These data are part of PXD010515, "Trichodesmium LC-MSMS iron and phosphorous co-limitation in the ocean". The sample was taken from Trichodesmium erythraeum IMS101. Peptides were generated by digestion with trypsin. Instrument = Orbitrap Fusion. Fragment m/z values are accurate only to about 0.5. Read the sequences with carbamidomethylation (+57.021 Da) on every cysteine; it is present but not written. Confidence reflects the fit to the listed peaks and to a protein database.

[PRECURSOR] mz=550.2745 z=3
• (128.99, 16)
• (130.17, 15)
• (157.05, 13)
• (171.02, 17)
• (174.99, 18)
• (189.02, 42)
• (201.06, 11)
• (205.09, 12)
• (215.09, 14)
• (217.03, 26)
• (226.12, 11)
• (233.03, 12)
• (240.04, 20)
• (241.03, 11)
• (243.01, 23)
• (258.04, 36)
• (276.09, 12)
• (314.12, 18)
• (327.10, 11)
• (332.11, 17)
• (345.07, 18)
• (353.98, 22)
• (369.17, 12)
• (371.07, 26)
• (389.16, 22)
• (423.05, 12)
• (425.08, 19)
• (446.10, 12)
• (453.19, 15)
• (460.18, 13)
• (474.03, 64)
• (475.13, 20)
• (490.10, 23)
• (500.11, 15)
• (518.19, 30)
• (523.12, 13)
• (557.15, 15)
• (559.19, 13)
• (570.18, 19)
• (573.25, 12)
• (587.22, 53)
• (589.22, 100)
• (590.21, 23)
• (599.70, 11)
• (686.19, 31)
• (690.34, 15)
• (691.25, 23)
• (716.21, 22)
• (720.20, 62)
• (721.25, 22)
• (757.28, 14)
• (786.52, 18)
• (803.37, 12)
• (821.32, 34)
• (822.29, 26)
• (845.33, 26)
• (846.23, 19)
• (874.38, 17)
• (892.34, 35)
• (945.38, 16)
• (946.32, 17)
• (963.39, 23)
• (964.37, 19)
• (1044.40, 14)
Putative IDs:
- SEQEIVAATMAELEK [99%]
Modified residues: none | Formula: C69H117N17O27S | Calculated monoisotopic mass: 1647.8026 Da | Cleavages seen: 12 of 14 | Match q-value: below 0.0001 | Protein's organism: Trichodesmium erythraeum | Neutral mass: 1647.802 Da | Order not fixed by the main ion series: S1-E2, E14-K15
Fragment assignments:
- 128.99: y1-18
- 189.02: a2
- 217.03: b2
- 258.04: y2-18
- 276.09: y2
- 345.07: b3
- 389.16: y3
- 474.03: b4
- 475.13: b4 iso1
- 518.19: y4
- 557.15: b11-18^2
- 559.19: a5
- 570.18: b5-17
- 587.22: b5
- 589.22: y5
- 590.21: y5 iso1
- 686.19: b6
- 720.20: y6
- 721.25: y6 iso1
- 757.28: b7
- 821.32: y7
- 892.34: y8
- 946.32: y9-17
- 963.39: y9